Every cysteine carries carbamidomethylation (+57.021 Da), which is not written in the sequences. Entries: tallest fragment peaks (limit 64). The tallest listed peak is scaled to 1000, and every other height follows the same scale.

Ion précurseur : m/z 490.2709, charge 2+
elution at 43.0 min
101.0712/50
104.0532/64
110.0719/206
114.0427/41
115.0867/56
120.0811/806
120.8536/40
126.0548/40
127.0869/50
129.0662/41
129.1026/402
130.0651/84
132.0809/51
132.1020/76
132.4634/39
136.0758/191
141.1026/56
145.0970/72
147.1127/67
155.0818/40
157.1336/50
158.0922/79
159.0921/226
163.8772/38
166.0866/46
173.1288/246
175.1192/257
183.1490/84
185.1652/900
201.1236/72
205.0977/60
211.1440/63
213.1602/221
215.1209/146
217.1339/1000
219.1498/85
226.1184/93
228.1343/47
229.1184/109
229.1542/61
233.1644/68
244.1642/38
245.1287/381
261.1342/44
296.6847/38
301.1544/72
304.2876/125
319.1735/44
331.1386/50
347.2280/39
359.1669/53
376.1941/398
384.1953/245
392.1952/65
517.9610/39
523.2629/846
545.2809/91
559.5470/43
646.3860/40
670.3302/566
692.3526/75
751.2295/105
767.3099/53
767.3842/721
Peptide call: VIPFFGGSR
Assignment confidence: 0.99
Lower-ranked matches: n/a
Mods: none
Elemental formula: C47H70N12O11
Mass error: -1.5 ppm
Explained intensity: 64%
Cleavages seen: 6 of 8
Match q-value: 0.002
Measured neutral mass: 978.527 Da
Fragment assignments:
101.0712/50 n/a
104.0532/64 n/a
110.0719/206 n/a
114.0427/41 n/a
115.0867/56 n/a
120.0811/806 imm(F)
120.8536/40 n/a
126.0548/40 n/a
127.0869/50 n/a
129.0662/41 n/a
129.1026/402 n/a
130.0651/84 n/a
132.0809/51 n/a
132.1020/76 n/a
132.4634/39 n/a
136.0758/191 n/a
141.1026/56 n/a
145.0970/72 n/a
147.1127/67 n/a
155.0818/40 n/a
157.1336/50 n/a
158.0922/79 y1-NH3
159.0921/226 n/a
163.8772/38 n/a
166.0866/46 n/a
173.1288/246 n/a
175.1192/257 y1
183.1490/84 int(IP-CO)
185.1652/900 a2
201.1236/72 n/a
205.0977/60 int(FG)
211.1440/63 int(IP)
213.1602/221 b2
215.1209/146 n/a
217.1339/1000 int(PF-CO)
219.1498/85 n/a
226.1184/93 n/a
228.1343/47 n/a
229.1184/109 n/a
229.1542/61 n/a
233.1644/68 n/a
244.1642/38 n/a
245.1287/381 int(PF)
261.1342/44 n/a
296.6847/38 n/a
301.1544/72 n/a
304.2876/125 n/a
319.1735/44 y3
331.1386/50 n/a
347.2280/39 n/a
359.1669/53 y4-NH3
376.1941/398 y4
384.1953/245 y7^2
392.1952/65 int(PFF)
517.9610/39 n/a
523.2629/846 y5
545.2809/91 n/a
559.5470/43 n/a
646.3860/40 n/a
670.3302/566 y6
692.3526/75 n/a
751.2295/105 n/a
767.3099/53 n/a
767.3842/721 y7

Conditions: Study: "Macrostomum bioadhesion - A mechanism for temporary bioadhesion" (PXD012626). Source organism: Macrostomum lignano. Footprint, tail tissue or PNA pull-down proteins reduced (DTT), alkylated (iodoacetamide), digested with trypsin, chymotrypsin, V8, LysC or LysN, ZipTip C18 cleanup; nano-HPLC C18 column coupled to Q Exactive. Sample details: strain: DV1. Cleaved with trypsin. Recorded with HCD fragmentation (instrument: Q Exactive).